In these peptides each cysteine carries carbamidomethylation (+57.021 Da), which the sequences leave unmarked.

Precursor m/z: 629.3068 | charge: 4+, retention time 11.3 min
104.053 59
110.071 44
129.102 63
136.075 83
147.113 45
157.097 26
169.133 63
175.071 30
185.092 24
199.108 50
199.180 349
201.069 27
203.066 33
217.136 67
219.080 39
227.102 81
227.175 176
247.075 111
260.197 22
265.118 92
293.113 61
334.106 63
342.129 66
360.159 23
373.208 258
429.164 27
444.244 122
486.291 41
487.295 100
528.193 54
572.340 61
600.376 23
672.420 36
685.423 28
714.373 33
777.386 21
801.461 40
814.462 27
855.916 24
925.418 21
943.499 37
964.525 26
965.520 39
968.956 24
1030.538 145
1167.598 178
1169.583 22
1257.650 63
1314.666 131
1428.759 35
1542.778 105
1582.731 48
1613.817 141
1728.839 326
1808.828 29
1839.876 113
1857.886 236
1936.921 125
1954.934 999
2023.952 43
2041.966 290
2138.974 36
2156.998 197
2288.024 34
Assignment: ILMDSPEDADLFHSEEIKAPEK (0.99)
Formula: C110H172N26O39S | Theoretical neutral mass: 2513.1996 Da | Mass error: -0.6 ppm | Cleavages seen: 19 of 21
Annotation:
immonium M: 104.053
immonium H: 110.071
y1-18: 129.102
y1: 147.113
SP-28 internal: 157.097
DS-28 internal: 175.071
SP internal: 185.092
PE-28 internal: 199.108
a2: 199.180
DS internal: 203.066
MD-28 internal: 219.080
PE internal: 227.102
b2: 227.175
MD internal: 247.075
MDS internal: 334.106
PED internal: 342.129
LMD internal: 360.159
y3: 373.208
y4: 444.244
PEDAD internal: 528.193
y5: 572.340
y6: 685.423
y12^2: 714.373
y7: 814.462
y15-18^2: 855.916
y8: 943.499
y9: 1030.538
y10: 1167.598
y11: 1314.666
y13: 1542.778
y14: 1613.817
y15: 1728.839
y16-18: 1839.876
y16: 1857.886
y17-18: 1936.921
y17: 1954.934
y18-18: 2023.952
y18: 2041.966
y19-18: 2138.974
y19: 2156.998
y20: 2288.024

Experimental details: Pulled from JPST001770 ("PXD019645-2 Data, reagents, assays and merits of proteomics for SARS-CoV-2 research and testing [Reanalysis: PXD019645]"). The digest was prepared with trypsin. Which instrument? Orbitrap Fusion Lumos.